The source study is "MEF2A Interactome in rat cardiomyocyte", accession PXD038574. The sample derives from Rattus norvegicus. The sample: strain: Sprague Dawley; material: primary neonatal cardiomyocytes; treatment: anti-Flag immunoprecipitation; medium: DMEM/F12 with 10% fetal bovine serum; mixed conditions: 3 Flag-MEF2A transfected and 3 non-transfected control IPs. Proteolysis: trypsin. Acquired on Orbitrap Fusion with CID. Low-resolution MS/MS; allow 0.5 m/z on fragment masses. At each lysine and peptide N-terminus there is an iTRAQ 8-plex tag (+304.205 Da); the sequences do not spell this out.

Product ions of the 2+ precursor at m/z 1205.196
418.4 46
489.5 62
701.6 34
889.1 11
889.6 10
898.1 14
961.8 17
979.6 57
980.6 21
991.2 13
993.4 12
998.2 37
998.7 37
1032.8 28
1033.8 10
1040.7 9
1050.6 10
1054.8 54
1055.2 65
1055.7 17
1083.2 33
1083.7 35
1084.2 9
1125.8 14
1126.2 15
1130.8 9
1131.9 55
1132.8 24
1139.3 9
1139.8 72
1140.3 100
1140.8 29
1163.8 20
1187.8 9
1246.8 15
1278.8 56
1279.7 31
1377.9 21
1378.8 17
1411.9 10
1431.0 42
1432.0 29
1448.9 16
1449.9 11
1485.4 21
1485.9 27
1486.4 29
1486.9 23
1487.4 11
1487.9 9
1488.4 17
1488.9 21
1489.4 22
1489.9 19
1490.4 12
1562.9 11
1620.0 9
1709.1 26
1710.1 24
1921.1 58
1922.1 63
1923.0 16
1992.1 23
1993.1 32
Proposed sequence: LAPDYDALDVANKIGII - 99%
Calculated monoisotopic mass: 2408.3776 Da
Bonds covered: 14 of 16
Residues the ladder does not order: P3-D4, Y5-D6
Annotation: 1139.8: b16 2+, 1922.1: y15 13C, 489.5: b2, 1921.1: y15, 979.6: b6, 1278.8: b9, 1131.9: y8, 1054.8: b14 2+, 418.4: b1, 1431.0: y11, 998.2: b13 2+, 701.6: b4, 1083.2: b15 2+, 1993.1: y16 13C, 1279.7: b9 13C, 1432.0: y11 13C, 1032.8: y7, 1709.1: y13, 1710.1: y13 13C, 1132.8: y8 13C, 1992.1: y16, 1377.9: b10, 980.6: b6 13C, 1163.8: b8, 961.8: y6, 1378.8: b10 13C, 1448.9: b11, 1246.8: y9, 1449.9: b11 13C, 1562.9: b12, 1033.8: y7 13C, 1050.6: b7